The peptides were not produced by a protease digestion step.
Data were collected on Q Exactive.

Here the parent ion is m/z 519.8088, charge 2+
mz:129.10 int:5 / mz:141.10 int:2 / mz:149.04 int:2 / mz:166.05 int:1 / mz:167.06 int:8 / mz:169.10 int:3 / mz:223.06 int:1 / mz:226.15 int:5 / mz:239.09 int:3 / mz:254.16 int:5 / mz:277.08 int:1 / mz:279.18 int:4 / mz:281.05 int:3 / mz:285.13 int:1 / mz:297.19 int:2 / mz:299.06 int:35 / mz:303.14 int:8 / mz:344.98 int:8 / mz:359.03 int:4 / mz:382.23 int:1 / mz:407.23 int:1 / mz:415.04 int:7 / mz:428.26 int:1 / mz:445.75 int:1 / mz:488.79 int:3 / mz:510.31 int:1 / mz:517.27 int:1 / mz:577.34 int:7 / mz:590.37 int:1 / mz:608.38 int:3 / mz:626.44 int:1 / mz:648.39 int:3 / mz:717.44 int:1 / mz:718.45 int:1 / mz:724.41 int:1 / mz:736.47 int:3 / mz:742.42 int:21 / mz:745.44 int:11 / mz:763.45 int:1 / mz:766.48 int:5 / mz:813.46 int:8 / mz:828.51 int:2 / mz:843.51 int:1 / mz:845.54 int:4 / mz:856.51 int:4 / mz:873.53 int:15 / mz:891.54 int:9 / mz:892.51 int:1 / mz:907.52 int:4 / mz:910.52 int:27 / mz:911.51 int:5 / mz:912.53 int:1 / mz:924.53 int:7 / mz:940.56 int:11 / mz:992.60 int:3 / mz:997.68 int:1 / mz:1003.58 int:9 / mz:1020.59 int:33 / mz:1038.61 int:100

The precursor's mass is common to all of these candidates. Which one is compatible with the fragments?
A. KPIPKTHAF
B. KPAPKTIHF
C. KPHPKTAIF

Answer: B
Looking at matched b and y ions, we get 5 for A, 10 for B and 5 for C.

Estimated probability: 99%
Assigned peaks: y2 at 303.14 | y4 at 517.27 | y6 at 742.42 | y7 at 813.46 | y7 2+ at 407.23 | y8 at 910.52 | b2 at 226.15 | b3 at 297.19 | b7 at 736.47 | b8 at 873.53 | y2-H2O at 285.13 | y6-H2O at 724.41 | y8-H2O at 892.51 | b3-H2O at 279.18 | b7-H2O at 718.45 | b8-NH3 at 856.51 | b8-H2O 2+ at 428.26 | a8 at 845.54 | parent at 1038.61 | internal-PKTIH at 577.34 | internal-PAPKTI at 608.38